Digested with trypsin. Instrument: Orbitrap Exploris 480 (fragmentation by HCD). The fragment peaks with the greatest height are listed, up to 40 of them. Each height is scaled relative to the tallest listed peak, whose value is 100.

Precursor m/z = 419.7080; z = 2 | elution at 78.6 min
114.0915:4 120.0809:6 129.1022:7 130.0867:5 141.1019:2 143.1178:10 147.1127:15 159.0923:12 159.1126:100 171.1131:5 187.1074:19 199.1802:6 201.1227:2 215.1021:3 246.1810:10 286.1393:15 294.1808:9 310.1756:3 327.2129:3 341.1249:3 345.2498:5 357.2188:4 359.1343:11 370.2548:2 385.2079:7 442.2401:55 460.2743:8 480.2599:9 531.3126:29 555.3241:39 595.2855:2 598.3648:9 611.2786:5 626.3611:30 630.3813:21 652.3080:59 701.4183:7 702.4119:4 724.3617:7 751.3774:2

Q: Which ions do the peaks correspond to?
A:
- a2, 159.11
- y5, 652.31
- b2, 187.11
- y1, 147.11
- imm(W), 159.09
- int. GDW, 359.13
- y2, 294.18
- y3, 480.26
- y1-H2O, 129.10
- imm(F), 120.08
- y1-NH3, 130.09
- y6, 751.38
- y4, 595.29

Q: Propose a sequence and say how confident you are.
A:
#1 SVGDWFK | secure

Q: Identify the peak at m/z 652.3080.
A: The identity of the m/z 652.3080 peak is y5: the last 5 residues (GDWFK), charge 1+.

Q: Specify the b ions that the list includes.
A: b2.

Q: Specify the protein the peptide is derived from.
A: Deoxygenase (RL0802, Q7WYT3, Rhizobium johnstonii), residues 260 to 266.